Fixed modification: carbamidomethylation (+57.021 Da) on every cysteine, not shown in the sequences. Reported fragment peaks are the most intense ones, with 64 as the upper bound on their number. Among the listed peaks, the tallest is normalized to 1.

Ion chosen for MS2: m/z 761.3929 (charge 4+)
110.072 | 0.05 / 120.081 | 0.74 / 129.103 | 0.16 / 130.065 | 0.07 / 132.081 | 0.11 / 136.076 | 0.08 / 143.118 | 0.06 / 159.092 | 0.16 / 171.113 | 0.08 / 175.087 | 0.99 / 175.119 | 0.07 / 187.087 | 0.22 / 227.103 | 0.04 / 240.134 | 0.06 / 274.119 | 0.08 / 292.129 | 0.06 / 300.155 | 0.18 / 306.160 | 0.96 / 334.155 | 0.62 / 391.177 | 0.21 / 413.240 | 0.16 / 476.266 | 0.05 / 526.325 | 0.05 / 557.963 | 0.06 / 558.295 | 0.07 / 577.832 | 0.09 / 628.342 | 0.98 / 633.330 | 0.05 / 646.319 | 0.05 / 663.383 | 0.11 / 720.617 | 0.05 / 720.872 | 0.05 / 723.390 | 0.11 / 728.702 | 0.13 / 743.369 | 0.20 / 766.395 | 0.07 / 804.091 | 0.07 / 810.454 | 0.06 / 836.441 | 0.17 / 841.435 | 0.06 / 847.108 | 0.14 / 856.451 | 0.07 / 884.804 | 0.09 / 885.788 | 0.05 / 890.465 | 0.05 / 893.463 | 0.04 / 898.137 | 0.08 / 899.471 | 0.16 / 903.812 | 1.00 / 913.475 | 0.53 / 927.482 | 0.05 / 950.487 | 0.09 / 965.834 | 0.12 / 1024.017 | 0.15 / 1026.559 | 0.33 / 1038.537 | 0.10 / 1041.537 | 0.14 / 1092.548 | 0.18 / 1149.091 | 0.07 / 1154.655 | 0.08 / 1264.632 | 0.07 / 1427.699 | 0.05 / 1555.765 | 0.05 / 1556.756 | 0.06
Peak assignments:
ion	m/z
y_1 +R	175.119
y_5	628.342
y_6 +D	743.369
y_7 +I	856.451
y_8 +G	913.475
y_9 +L	1026.559
y_10 +K	1154.655
y_10^2	577.832
y_12^2 +YQ	723.390
y_14^2 +PE	836.441
y_14^3	557.963
y_15^2 +N	893.463
y_16^2 +N	950.487
y_17^2 +F	1024.017
y_18^2 +H	1092.548
y_18^3	728.702
y_19^2 +I	1149.091
y_19^3	766.395
y_20^3 +I	804.091
y_21^3 +E	847.108
y_22^3 +L	884.804
y_23^3 +G	903.812
y_24^3 +W	965.834
b_2 +FW	334.155
b_3 +G	391.177
a_2	306.160
internal GL-28	143.118
internal GL	171.113
internal PE	227.103
internal YQ	292.129
internal GLE	300.155
internal GLEI	413.240
internal PEYQK	646.319
Imm-H	110.072
Imm-F	120.081
Imm-Y	136.076
Imm-W	159.092
y_14^3 13C	558.295
Top candidate: FWGLEIIHFNNPEYQKLGIDPINER 99%
PTMs: none; Elemental formula: C142H208N36O39; Error: +0.8 ppm; Cleavages seen: 19 of 24; Order not fixed by the main ion series: P12-E13, Y14-Q15, P21-E24

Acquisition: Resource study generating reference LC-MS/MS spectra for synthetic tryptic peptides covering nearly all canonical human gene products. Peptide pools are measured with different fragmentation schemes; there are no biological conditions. Sample conditions: run type: standard. Fragmentation by HCD. The peptides are synthetic standards.